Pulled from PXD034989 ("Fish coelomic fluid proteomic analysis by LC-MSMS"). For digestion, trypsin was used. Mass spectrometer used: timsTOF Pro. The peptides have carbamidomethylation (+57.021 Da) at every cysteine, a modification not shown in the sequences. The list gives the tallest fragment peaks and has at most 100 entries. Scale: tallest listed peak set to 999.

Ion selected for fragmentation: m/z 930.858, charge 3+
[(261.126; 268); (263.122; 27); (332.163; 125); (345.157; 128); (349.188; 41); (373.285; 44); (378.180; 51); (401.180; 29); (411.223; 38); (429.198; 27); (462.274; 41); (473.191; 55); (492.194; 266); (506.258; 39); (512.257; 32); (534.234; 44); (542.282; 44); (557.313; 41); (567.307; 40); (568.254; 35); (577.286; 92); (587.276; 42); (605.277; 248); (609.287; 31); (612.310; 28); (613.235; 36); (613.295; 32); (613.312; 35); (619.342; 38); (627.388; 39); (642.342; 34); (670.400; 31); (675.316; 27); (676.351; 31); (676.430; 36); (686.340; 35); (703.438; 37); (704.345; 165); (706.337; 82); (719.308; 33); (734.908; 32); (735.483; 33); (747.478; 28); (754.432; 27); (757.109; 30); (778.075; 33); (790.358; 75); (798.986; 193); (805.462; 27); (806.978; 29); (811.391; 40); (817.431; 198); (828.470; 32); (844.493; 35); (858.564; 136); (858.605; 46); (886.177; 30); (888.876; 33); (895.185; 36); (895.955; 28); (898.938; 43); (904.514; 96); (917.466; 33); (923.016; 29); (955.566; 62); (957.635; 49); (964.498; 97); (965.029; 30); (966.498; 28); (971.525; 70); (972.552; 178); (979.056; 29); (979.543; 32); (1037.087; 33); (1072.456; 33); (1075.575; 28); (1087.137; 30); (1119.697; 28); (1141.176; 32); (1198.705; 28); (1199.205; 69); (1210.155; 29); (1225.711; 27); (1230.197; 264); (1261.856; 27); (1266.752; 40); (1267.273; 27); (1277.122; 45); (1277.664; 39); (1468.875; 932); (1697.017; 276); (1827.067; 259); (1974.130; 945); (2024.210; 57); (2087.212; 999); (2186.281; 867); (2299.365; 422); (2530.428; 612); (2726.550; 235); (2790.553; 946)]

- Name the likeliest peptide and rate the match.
  M(ox)LACIVLFETKPPM(ox)GLVITLASILK (99%)

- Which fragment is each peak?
  y19 2087.212, precursor 2790.553, y18 1974.130, y14 1468.875, y20 2186.281, y23 2530.428, y21 2299.365, b2 261.126, b4 492.194, y22(2+) 1230.197, y17 1827.067, b5 605.277, b7 817.431, y15(2+) 798.986, b6 704.345, y8 858.564, internal-LAC 345.157, b3 332.163, b8 964.498, a5 577.286, y9 957.635, internal-FETK 506.258, b6-H2O 686.340, b16(2+) 917.466, y21-H2O(2+) 1141.176, a6 676.351, y18-NH3(2+) 979.056

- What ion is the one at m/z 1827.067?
  It is y17 at m/z 1827.067: the last 17 residues (ETKPPMGLVITLASILK), charge 1+.

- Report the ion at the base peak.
  At m/z 2087.212 the ion is y19, which denotes the last 19 residues (LFETKPPMGLVITLASILK), charge 1+.

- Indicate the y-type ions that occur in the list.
  y8, y9, y14, y15, y17, y18, y19, y20, y21, y22 and y23.